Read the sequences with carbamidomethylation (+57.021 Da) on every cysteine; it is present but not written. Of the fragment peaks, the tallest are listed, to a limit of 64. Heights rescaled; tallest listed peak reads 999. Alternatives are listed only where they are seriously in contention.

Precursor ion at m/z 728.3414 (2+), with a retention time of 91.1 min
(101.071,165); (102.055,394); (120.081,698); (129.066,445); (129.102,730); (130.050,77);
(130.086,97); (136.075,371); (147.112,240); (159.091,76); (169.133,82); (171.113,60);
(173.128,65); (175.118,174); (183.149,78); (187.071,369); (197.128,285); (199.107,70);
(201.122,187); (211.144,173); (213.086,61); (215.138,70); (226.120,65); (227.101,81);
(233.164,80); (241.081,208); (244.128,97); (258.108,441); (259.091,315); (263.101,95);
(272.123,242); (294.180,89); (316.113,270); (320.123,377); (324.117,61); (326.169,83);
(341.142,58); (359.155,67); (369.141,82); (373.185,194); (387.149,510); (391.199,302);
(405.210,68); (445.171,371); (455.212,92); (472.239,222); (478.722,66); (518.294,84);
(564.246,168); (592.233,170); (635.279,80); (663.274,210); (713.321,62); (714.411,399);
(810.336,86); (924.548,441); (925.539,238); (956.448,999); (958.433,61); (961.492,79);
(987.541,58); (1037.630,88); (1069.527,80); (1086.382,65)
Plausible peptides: {"AGEEIPEW[+31.9898]FAFK": "80%"}
Measured neutral mass: 1454.668 Da
Assigned peaks:
956.448: y7
129.102: y1-H2O
120.081: imm(F)
387.149: b4
129.066: b2
258.108: b3
102.055: imm(E)
445.171: int(PEW[+31.9898])
316.113: int(GEE)
147.112: y1
663.274: int(PEW[+31.9898]FA)
101.071: a2
130.086: y1-NH3
294.180: y2
369.141: b4-H2O
1069.527: y8
159.091: imm(W)
359.155: a4
478.722: y7++
713.321: y5-NH3

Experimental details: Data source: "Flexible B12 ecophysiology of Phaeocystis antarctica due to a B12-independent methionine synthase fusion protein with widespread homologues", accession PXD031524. The sample was sourced from Phaeocystis antarctica. Digestion: trypsin. Data acquired on Q Exactive.